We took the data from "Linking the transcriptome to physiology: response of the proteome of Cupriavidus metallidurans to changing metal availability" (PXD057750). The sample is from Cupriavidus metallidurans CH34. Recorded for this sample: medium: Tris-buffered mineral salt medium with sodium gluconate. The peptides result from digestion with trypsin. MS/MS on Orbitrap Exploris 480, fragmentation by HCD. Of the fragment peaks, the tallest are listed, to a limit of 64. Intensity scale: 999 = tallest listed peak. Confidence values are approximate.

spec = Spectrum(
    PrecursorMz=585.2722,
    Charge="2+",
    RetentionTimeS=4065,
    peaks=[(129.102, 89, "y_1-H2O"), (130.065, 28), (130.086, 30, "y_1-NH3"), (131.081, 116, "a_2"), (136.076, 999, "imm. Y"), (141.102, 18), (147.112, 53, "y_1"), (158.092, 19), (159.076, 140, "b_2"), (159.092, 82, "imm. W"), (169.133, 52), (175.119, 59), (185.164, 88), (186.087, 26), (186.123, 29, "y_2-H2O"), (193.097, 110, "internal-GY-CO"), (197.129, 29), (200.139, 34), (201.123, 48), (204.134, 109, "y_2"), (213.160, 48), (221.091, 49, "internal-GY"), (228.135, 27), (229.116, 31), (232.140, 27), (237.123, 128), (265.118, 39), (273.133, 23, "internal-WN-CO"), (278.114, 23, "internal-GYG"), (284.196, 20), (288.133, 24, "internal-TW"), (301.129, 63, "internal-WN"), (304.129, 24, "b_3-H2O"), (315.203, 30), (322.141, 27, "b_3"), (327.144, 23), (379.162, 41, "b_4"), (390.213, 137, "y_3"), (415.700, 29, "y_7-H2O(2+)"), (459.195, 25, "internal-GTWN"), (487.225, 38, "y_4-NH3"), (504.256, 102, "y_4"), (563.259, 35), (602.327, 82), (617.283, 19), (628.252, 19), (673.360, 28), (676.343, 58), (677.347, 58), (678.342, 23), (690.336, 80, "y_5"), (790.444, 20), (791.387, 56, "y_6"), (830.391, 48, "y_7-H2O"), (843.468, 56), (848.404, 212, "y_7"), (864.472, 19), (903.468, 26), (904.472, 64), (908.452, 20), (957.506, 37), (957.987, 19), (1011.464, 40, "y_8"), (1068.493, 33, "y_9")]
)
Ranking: {"TGYGTWNWGK": "99%"}
Chemical formula: C55H72N14O15; Theoretical neutral mass: 1168.5302 Da; Mass error: -0.3 ppm; Intensity explained: 68%; Bonds covered: 9 of 9; Protein's organism: Cupriavidus metallidurans